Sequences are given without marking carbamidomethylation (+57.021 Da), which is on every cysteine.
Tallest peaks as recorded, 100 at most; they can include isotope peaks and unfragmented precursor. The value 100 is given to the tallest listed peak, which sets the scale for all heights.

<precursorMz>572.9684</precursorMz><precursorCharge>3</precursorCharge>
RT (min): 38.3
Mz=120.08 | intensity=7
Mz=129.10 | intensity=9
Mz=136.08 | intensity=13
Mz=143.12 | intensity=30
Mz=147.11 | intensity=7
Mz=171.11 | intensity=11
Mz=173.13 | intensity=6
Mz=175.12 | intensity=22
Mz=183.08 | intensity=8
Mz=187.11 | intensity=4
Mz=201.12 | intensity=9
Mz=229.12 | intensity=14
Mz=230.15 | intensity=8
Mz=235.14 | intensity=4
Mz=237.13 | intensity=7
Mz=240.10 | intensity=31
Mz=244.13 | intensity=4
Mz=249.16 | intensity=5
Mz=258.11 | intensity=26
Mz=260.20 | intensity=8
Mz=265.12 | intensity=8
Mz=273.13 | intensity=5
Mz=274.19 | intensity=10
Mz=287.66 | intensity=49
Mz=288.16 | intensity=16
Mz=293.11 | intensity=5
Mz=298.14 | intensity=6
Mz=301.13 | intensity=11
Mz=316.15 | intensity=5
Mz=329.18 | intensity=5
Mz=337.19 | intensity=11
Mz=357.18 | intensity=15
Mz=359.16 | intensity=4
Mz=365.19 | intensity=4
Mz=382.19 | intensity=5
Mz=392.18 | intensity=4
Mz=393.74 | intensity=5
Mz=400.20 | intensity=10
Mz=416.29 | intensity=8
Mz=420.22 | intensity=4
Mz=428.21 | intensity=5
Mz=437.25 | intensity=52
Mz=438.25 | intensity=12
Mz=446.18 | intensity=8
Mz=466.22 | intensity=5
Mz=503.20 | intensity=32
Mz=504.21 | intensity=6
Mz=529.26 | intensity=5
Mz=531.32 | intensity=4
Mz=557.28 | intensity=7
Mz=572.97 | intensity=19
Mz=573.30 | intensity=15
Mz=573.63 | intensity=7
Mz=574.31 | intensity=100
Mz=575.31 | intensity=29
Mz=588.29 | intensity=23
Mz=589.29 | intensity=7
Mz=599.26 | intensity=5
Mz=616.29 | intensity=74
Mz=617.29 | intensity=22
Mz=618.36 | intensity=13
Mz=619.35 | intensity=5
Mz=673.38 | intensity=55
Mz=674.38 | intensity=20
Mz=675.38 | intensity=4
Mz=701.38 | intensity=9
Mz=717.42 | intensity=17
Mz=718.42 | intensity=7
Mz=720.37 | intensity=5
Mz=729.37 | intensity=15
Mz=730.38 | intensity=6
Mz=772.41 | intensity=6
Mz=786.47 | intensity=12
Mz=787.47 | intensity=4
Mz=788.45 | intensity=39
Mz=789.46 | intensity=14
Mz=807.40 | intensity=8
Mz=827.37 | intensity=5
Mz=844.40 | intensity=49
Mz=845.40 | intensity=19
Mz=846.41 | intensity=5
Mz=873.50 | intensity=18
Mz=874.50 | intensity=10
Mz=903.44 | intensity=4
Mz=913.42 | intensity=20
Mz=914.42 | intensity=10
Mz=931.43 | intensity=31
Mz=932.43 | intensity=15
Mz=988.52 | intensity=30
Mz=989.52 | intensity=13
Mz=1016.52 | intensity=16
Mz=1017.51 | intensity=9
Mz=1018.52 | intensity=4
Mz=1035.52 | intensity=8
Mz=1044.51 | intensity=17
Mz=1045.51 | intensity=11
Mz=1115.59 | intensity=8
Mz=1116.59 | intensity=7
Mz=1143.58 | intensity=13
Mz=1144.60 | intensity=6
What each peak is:
| m/z | ion |
|---|---|
| 175.12 | y1 |
| 274.19 | y2 |
| 437.25 | y3 |
| 287.66 | y4^2+ |
| 673.38 | y5 |
| 337.19 | y5^2+ |
| 786.47 | y6 |
| 393.74 | y6^2+ |
| 873.50 | y7 |
| 988.52 | y8 |
| 446.18 | b3 |
| 503.20 | b4 |
| 616.29 | b5 |
| 729.37 | b6 |
| 365.19 | b6^2+ |
| 844.40 | b7 |
| 931.43 | b8 |
| 466.22 | b8^2+ |
| 1044.51 | b9 |
| 1143.58 | b10 |
| 420.22 | y3-NH3 |
| 557.28 | y4-NH3 |
| 599.26 | b5-NH3 |
| 827.37 | b7-NH3 |
| 913.42 | b8-H2O |
| 588.29 | a5 |
| 701.38 | a6 |
| 903.44 | a8 |
| 1016.52 | a9 |
| 1115.59 | a10 |
| 572.97 | prec^3+ |
| 143.12 | int. GL-CO |
| 171.11 | int. GL |
| 173.13 | int. SL-CO |
| 201.12 | int. SL |
| 229.12 | int. ID |
| 237.13 | int. VH |
| 273.13 | int. HY-CO |
| 298.14 | int. IDS-H2O |
| 301.13 | int. HY |
| 316.15 | int. IDS |
| 400.20 | int. VHY |
| 136.08 | immonium Y |
| 288.16 | y4^2+ isotope |
| 438.25 | y3 isotope |
| 504.21 | b4 isotope |
| 573.30 | prec^3+ isotope |
| 573.63 | prec^3+ 2nd isotope |
| 589.29 | a5 isotope |
| 617.29 | b5 isotope |
| 674.38 | y5 isotope |
| 675.38 | y5 2nd isotope |
| 730.38 | b6 isotope |
| 787.47 | y6 isotope |
| 845.40 | b7 isotope |
| 846.41 | b7 2nd isotope |
| 874.50 | y7 isotope |
| 914.42 | b8-H2O isotope |
| 932.43 | b8 isotope |
| 989.52 | y8 isotope |
| 1045.51 | b9 isotope |
| 1116.59 | a10 isotope |
Assignment: RCEGLIDSLVHYVR (firm)
Formula: C74H121N23O22S
Precursor error: +3.3 ppm
Backbone bonds with an ion: 11 of 13
Residues the ladder does not order: R1-E3

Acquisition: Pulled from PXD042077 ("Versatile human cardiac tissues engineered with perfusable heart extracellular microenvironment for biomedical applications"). Source organism: Sus scrofa domesticus. Sample conditions: material: decellularized heart extracellular matrix hydrogel. Digestion protease: trypsin. These are HCD spectra acquired on Q Exactive HF.